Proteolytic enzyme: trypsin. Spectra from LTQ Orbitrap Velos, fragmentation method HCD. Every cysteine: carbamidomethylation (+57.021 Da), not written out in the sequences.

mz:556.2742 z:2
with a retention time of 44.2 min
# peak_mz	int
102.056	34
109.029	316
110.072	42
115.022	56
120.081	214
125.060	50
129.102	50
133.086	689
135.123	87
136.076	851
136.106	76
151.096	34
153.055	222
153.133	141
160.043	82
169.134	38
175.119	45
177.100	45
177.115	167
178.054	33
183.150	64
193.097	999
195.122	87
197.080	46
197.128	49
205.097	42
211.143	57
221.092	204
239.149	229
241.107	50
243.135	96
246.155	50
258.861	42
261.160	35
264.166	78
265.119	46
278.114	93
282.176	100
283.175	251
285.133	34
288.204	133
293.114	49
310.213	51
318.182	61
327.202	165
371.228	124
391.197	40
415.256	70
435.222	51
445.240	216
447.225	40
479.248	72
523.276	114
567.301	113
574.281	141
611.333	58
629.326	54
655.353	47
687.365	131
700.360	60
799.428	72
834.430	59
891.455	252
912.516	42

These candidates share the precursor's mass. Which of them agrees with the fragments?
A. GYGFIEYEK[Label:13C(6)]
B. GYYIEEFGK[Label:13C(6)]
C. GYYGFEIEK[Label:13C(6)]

It's A: GYGFIEYEK[Label:13C(6)]. b and y ions with a match: 9 for A, 3 for B and 4 for C.

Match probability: 0.99
Peak assignments:
- 153.133: y1
- 282.176: y2
- 445.240: y3
- 574.281: y4
- 687.365: y5
- 834.430: y6
- 891.455: y7
- 221.092: b2
- 278.114: b3
- 135.123: y1-H2O
- 136.106: y1-NH3
- 264.166: y2-H2O
- 193.097: a2
- 177.100: internal GF-CO
- 205.097: internal GF
- 243.135: internal IE
- 261.160: internal FI
- 265.119: internal EY-CO
- 293.114: internal EY
- 318.182: internal GFI
- 447.225: internal GFIE
- 102.056: E immonium
- 120.081: F immonium
- 136.076: Y immonium